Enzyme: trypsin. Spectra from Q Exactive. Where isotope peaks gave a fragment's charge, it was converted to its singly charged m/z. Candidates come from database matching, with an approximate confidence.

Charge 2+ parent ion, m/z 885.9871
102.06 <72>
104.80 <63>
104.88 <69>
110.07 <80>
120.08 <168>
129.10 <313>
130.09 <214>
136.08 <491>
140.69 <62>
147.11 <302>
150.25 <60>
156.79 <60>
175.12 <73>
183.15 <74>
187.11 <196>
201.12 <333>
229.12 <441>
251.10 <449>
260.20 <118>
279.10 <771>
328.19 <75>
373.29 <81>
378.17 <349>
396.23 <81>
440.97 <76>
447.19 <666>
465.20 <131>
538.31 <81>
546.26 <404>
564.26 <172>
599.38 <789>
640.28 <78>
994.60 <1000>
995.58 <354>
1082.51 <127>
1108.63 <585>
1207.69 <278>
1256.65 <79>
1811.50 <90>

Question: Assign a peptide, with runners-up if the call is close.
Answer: DYVSVVNPGAGLPEILK - 99%

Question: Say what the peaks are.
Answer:
* 102.06 = Imm-E
* 129.10 = y1-H2O
* 130.09 = y1-NH3
* 136.08 = Imm-Y
* 147.11 = y1
* 187.11 = int VS
* 251.10 = a2
* 260.20 = y2
* 279.10 = b2
* 373.29 = y3
* 378.17 = b3
* 396.23 = int PGAGL
* 447.19 = b4-H2O
* 465.20 = b4
* 546.26 = b5-H2O
* 564.26 = b5
* 599.38 = y5
* 994.60 = y10
* 1108.63 = y11
* 1207.69 = y12

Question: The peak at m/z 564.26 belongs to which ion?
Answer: At m/z 564.26: b5, corresponding to the first 5 residues (DYVSV), charge 1+.